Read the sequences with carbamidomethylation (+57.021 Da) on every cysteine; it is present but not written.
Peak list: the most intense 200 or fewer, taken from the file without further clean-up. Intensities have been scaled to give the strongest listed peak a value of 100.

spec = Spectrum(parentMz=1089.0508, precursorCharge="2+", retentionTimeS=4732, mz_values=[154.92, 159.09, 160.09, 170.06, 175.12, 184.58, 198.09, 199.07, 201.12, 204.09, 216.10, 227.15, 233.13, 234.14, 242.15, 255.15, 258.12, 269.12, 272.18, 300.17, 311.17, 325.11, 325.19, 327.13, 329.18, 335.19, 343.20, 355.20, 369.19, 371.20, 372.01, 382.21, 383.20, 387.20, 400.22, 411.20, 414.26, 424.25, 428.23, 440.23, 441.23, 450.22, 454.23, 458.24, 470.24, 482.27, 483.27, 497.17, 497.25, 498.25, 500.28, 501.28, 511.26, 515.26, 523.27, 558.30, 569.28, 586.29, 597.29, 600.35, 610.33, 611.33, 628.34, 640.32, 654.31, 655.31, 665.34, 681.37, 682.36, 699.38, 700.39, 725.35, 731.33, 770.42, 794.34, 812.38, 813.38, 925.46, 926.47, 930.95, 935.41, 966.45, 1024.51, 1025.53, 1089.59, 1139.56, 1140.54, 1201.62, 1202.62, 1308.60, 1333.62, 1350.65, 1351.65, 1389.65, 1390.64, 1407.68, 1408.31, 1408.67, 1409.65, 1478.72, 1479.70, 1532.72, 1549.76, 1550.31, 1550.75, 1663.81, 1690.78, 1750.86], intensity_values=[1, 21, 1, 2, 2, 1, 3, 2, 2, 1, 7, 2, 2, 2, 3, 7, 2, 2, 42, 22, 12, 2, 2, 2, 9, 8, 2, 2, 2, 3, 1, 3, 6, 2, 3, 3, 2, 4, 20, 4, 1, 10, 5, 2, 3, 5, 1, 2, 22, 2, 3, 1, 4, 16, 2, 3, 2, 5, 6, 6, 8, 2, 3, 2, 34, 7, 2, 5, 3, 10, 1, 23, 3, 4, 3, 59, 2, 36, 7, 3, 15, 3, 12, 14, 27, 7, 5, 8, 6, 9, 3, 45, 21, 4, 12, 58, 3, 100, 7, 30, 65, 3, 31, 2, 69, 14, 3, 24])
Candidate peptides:
1) WIQSLAAGPNDVLSAGFDTSK | 99%
Modifications: none
Precursor mass error: +3.2 ppm
Share of listed intensity explained: 57%
From protein: D-isomer specific 2-hydroxyacid dehydrogenase NAD-binding domain-containing protein (SMACR_09303, A0A8S8ZUD4)
Taxon: Sordaria macrospora
Measured neutral mass: 2176.087 Da
Peak annotations:
812.38	y(8)
1407.68	y(14)
1350.65	y(13)
272.18	a(2)
925.46	y(9)
654.31	y(6)
1549.76	y(16)
1478.72	y(15)
725.35	y(7)
300.17	b(2)
497.25	b(4)-H2O
1351.65	y(13) isotope
159.09	immonium W
428.23	b(3)
515.26	b(4)
1390.64	y(14)-NH3
311.17	IQS-H2O internal
450.22	y(4)
699.38	b(6)
329.18	IQS internal
610.33	b(5)-H2O
335.19	y(3)
1139.56	y(11)
216.10	QS internal
655.31	y(6) isotope
926.47	y(9) isotope
597.29	y(5)
600.35	a(5)
681.37	b(6)-H2O
1389.65	y(14)-H2O
770.42	b(7)
1532.72	y(16)-NH3
242.15	IQ internal
1333.62	y(13)-NH3
400.22	QSLA internal
411.20	b(3)-NH3
628.34	b(5)
682.36	b(6)-NH3
930.95	y(19)-NH3^2
198.09	QS-H2O internal
813.38	y(8) isotope
234.14	y(2)
327.13	PND internal
611.33	b(5)-H2O isotope
201.12	SL internal
269.12	GPN internal
343.20	SLAA internal
700.39	b(6) isotope
160.09	immonium W isotope

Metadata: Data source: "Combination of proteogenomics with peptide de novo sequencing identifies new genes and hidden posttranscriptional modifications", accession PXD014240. Taxonomy: Sordaria macrospora. Conditions of this sample: strain: R19027 (wild type); genotype: wild type; genome: PRJNA391581; material: mycelium; time: 7 days; medium: BMM liquid medium; method: trypsin digestion, pH 8. The digestion used trypsin.